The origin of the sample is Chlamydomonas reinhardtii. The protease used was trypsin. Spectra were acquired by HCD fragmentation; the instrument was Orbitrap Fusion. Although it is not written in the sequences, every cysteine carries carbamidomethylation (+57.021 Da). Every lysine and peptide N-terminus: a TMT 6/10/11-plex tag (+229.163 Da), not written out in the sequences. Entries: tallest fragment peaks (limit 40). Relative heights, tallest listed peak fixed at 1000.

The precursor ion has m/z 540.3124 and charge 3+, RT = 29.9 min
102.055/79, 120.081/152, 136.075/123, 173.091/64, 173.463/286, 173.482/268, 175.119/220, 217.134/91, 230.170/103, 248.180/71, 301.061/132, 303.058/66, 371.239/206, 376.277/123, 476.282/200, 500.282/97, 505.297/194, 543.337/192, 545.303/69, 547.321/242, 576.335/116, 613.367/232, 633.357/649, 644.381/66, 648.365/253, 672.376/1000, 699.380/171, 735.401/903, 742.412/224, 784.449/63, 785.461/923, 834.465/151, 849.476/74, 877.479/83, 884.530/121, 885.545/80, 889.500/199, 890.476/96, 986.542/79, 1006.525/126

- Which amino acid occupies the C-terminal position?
  R, that is, arginine.

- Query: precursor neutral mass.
  1617.915 Da. Working: subtract the proton mass 1.00728 from the m/z, then multiply by 3.

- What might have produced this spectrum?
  {"LAEELVSTATTVR": "confident, 99%"}

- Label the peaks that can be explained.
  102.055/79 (imm(E)), 120.081/152 (n/a), 136.075/123 (n/a), 173.091/64 (internal-TA), 173.463/286 (n/a), 173.482/268 (n/a), 175.119/220 (y1), 217.134/91 (n/a), 230.170/103 (cleaved tag), 248.180/71 (n/a), 301.061/132 (n/a), 303.058/66 (n/a), 371.239/206 (n/a), 376.277/123 (n/a), 476.282/200 (y4), 500.282/97 (n/a), 505.297/194 (n/a), 543.337/192 (b3), 545.303/69 (n/a), 547.321/242 (y5), 576.335/116 (n/a), 613.367/232 (n/a), 633.357/649 (n/a), 644.381/66 (a4), 648.365/253 (y6), 672.376/1000 (b4), 699.380/171 (n/a), 735.401/903 (y7), 742.412/224 (n/a), 784.449/63 (n/a), 785.461/923 (b5), 834.465/151 (y8), 849.476/74 (n/a), 877.479/83 (n/a), 884.530/121 (b6), 885.545/80 (n/a), 889.500/199 (n/a), 890.476/96 (n/a), 986.542/79 (n/a), 1006.525/126 (n/a)

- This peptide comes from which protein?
  Uncharacterized protein (CHLRE_01g001100v5, A0A2K3E4N7), residues 504 to 516.

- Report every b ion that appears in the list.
  b3, b4, b5 and b6.

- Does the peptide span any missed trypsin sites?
  Count: 0.